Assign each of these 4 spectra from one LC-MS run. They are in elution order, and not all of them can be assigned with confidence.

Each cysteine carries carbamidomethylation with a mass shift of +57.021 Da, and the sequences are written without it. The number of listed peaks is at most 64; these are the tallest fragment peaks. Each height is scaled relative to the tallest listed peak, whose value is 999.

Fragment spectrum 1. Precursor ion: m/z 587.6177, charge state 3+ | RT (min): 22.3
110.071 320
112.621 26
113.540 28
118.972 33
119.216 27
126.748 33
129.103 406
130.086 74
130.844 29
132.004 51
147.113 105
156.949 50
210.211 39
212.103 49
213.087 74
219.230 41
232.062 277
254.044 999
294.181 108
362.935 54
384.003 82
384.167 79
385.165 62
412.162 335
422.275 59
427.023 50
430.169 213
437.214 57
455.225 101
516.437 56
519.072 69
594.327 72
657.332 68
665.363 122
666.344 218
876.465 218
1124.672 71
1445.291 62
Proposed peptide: EYHPDKNPNAGDKFK at M+1 (prob. 0.80); else EYHPDKN(deam)PNAGDKFK (prob. 0.05)
Deamidation and a 13C precursor both add about 1 Da.
From protein: DnaJ homolog subfamily A member 2 (DNAJA2, O60884)
Neutral mass: 1759.831 Da (M+1 peak)
Assignments (best match):
110.071 320 immonium H
112.621 26 unassigned
113.540 28 unassigned
118.972 33 unassigned
119.216 27 unassigned
126.748 33 unassigned
129.103 406 y1-H2O
130.086 74 y1-NH3
130.844 29 unassigned
132.004 51 unassigned
147.113 105 y1
156.949 50 unassigned
210.211 39 unassigned
212.103 49 unassigned
213.087 74 unassigned
219.230 41 unassigned
232.062 277 unassigned
254.044 999 unassigned
294.181 108 y2
362.935 54 unassigned
384.003 82 unassigned
384.167 79 unassigned
385.165 62 unassigned
412.162 335 b3-H2O
422.275 59 y3
427.023 50 unassigned
430.169 213 b3
437.214 57 unassigned
455.225 101 internal PDKN
516.437 56 unassigned
519.072 69 unassigned
594.327 72 y5
657.332 68 y12-NH3++
665.363 122 y6
666.344 218 unassigned
876.465 218 y8
1124.672 71 unassigned
1445.291 62 unassigned

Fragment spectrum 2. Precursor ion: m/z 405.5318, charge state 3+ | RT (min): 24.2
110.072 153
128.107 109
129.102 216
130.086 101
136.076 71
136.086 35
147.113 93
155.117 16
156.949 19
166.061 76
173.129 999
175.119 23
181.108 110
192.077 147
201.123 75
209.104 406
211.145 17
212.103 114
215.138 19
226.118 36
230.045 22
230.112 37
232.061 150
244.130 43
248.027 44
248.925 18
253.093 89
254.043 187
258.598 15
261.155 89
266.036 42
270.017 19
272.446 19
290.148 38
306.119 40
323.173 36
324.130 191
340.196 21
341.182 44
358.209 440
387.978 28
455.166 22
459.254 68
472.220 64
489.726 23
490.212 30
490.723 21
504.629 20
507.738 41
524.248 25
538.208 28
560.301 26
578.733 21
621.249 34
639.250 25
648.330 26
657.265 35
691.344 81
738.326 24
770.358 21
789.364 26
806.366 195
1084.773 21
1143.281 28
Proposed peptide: SIAHN(deam)MTTPNK (prob. 0.99)
PTMs: deamidation on N5
Neutral mass: 1213.574 Da
Order not fixed by the main ion series: S1-I2
Assignments:
110.072 153 immonium H
128.107 109 unassigned
129.102 216 y1-H2O
130.086 101 y1-NH3
136.076 71 unassigned
136.086 35 unassigned
147.113 93 y1
155.117 16 unassigned
156.949 19 unassigned
166.061 76 unassigned
173.129 999 a2
175.119 23 unassigned
181.108 110 internal AH-CO
192.077 147 unassigned
201.123 75 b2
209.104 406 internal AH
211.145 17 unassigned
212.103 114 internal PN
215.138 19 unassigned
226.118 36 unassigned
230.045 22 unassigned
230.112 37 unassigned
232.061 150 unassigned
244.130 43 y2-NH3
248.027 44 unassigned
248.925 18 unassigned
253.093 89 internal HN(deam)
254.043 187 unassigned
258.598 15 unassigned
261.155 89 y2
266.036 42 unassigned
270.017 19 unassigned
272.446 19 unassigned
290.148 38 unassigned
306.119 40 unassigned
323.173 36 unassigned
324.130 191 internal AHN(deam)
340.196 21 y3-H2O
341.182 44 y3-NH3
358.209 440 y3
387.978 28 unassigned
455.166 22 unassigned
459.254 68 y4
472.220 64 y8++
489.726 23 unassigned
490.212 30 unassigned
490.723 21 unassigned
504.629 20 unassigned
507.738 41 y9++
524.248 25 b5
538.208 28 unassigned
560.301 26 y5
578.733 21 unassigned
621.249 34 unassigned
639.250 25 unassigned
648.330 26 unassigned
657.265 35 unassigned
691.344 81 y6
738.326 24 b7-H2O
770.358 21 unassigned
789.364 26 unassigned
806.366 195 y7
1084.773 21 unassigned
1143.281 28 unassigned

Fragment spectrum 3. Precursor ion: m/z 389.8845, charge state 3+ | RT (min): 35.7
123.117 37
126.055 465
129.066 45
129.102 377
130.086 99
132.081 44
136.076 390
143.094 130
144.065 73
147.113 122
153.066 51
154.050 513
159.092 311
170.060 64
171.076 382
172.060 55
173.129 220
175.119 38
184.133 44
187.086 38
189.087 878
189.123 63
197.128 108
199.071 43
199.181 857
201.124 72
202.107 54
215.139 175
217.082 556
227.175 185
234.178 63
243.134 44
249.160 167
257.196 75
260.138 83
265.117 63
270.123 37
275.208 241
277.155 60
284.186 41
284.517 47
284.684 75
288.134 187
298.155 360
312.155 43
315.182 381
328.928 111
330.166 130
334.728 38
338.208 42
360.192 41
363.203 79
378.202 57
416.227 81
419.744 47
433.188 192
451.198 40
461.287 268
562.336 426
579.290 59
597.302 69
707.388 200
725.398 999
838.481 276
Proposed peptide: SEIIYTWKK (prob. 0.99)
PTMs: none
From protein: Gamma-aminobutyric acid receptor subunit alpha-6 (GABRA6, Q16445)
Neutral mass: 1166.632 Da
Order not fixed by the main ion series: S1-E2
Assignments:
123.117 37 unassigned
126.055 465 unassigned
129.066 45 unassigned
129.102 377 y1-H2O
130.086 99 y1-NH3
132.081 44 unassigned
136.076 390 immonium Y
143.094 130 unassigned
144.065 73 unassigned
147.113 122 y1
153.066 51 unassigned
154.050 513 unassigned
159.092 311 immonium W
170.060 64 unassigned
171.076 382 unassigned
172.060 55 unassigned
173.129 220 unassigned
175.119 38 unassigned
184.133 44 unassigned
187.086 38 unassigned
189.087 878 a2
189.123 63 unassigned
197.128 108 unassigned
199.071 43 b2-H2O
199.181 857 internal II-CO
201.124 72 unassigned
202.107 54 unassigned
215.139 175 internal EI-CO
217.082 556 b2
227.175 185 internal II
234.178 63 unassigned
243.134 44 internal EI
249.160 167 internal IY-CO
257.196 75 y2-H2O
260.138 83 internal TW-CO
265.117 63 internal YT
270.123 37 internal TW-H2O
275.208 241 y2
277.155 60 internal IY
284.186 41 unassigned
284.517 47 unassigned
284.684 75 unassigned
288.134 187 internal TW
298.155 360 unassigned
312.155 43 b3-H2O
315.182 381 internal WK
328.928 111 unassigned
330.166 130 b3
334.728 38 unassigned
338.208 42 unassigned
360.192 41 internal IYT-H2O
363.203 79 y5++
378.202 57 internal IYT
416.227 81 internal TWK
419.744 47 y6++
433.188 192 internal YTW-H2O
451.198 40 internal YTW
461.287 268 y3
562.336 426 y4
579.290 59 internal YTWK
597.302 69 unassigned
707.388 200 y5-H2O
725.398 999 y5
838.481 276 y6

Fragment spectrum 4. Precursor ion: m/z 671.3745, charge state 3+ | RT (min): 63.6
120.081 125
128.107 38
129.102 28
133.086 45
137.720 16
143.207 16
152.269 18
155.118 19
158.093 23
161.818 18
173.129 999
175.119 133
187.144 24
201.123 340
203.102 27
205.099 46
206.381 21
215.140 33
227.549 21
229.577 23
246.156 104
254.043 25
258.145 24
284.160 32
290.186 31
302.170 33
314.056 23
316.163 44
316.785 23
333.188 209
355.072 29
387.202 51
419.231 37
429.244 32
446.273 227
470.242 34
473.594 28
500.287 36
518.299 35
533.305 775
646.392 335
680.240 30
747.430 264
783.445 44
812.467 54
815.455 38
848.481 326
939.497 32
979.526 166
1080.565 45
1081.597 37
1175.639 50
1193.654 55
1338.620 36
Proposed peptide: TVFGITTVLTMTTLSISAR (prob. 0.99)
PTMs: none
Neutral mass: 2011.102 Da
Order not fixed by the main ion series: T1-V2, F3-I5, T6-V8
Assignments:
120.081 125 immonium F
128.107 38 unassigned
129.102 28 unassigned
133.086 45 unassigned
137.720 16 unassigned
143.207 16 unassigned
152.269 18 unassigned
155.118 19 unassigned
158.093 23 y1-NH3
161.818 18 unassigned
173.129 999 a2
175.119 133 y1
187.144 24 internal IT-CO
201.123 340 b2
203.102 27 internal TT
205.099 46 internal FG
206.381 21 unassigned
215.140 33 internal IT
227.549 21 unassigned
229.577 23 unassigned
246.156 104 y2
254.043 25 unassigned
258.145 24 unassigned
284.160 32 internal TTV-H2O
290.186 31 unassigned
302.170 33 internal TTV
314.056 23 unassigned
316.163 44 y3-NH3
316.785 23 unassigned
333.188 209 y3
355.072 29 unassigned
387.202 51 b4-H2O
419.231 37 internal FGIT
429.244 32 y4-NH3
446.273 227 y4
470.242 34 unassigned
473.594 28 unassigned
500.287 36 b5-H2O
518.299 35 b5
533.305 775 y5
646.392 335 y6
680.240 30 unassigned
747.430 264 y7
783.445 44 unassigned
812.467 54 unassigned
815.455 38 unassigned
848.481 326 y8
939.497 32 unassigned
979.526 166 y9
1080.565 45 y10
1081.597 37 unassigned
1175.639 50 y11-H2O
1193.654 55 y11
1338.620 36 unassigned

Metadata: The sample originates from Homo sapiens. The proteins underwent trypsin digestion. Fragmentation | HCD.